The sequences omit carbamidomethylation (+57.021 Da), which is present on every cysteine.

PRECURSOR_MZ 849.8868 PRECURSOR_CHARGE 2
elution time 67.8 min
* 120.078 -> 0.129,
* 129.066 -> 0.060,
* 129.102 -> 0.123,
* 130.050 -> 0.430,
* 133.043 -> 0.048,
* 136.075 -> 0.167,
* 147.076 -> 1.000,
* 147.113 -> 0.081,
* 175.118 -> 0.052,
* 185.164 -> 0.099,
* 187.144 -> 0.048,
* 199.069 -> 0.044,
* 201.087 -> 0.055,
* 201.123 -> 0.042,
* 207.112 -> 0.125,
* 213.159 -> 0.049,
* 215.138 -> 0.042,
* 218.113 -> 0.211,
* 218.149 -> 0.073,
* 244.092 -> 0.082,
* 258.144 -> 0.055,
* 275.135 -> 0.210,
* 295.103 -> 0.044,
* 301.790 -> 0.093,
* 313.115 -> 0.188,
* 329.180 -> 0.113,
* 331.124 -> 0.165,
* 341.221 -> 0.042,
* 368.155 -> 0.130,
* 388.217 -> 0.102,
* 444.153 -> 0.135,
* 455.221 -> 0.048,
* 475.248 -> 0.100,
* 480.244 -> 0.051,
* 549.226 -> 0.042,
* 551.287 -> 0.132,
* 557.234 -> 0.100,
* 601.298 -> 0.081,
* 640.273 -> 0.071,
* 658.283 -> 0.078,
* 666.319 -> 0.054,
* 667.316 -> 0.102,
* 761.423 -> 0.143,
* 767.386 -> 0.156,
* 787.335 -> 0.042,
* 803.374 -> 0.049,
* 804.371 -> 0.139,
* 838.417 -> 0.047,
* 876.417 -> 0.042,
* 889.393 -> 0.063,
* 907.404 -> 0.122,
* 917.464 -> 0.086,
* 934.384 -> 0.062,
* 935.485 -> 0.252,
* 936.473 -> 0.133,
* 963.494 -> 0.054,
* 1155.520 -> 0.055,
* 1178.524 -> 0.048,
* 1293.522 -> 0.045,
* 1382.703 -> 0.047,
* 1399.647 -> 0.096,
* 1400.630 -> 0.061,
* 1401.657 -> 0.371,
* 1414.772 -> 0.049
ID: ENSMLTFEGSQSLGAQ
Confidence in the match: 99%
Modifications: none | Molecular formula: C70H111N19O28S | Mass error: +1.4 ppm | Intensity explained: 48% | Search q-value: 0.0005 | Protein: Nuclear transport factor 2 (SMACR_03394, A0A8S8ZU32) | Taxon: Sordaria macrospora | Measured neutral mass: 1697.759 Da | Cleavage: one end was not made by the enzyme | Order not fixed by the main ion series: E1-N2, M4-Q11
Peaks accounted for: 147.076 [y1], 130.050 [y1-NH3], 218.113 [y2], 275.135 [y3], 313.115 [b3-H2O], 331.124 [b3], 444.153 [b4-H2O], 120.078 [imm. F], 329.180 [int. QSL], 388.217 [y4], 475.248 [y5], 557.234 [b5-H2O], 244.092 [b2], 658.283 [b6-H2O], 934.384 [b8-H2O], 129.066 [y1-H2O], 258.144 [int. SLG], 201.087 [y2-NH3], 187.144 [int. LT-CO], 1293.522 [b12-H2O], 215.138 [int. LT], 201.123 [int. SL]

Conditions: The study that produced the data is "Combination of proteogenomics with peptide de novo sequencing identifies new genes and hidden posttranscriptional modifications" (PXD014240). Origin (species): Sordaria macrospora. Digestion enzyme: trypsin.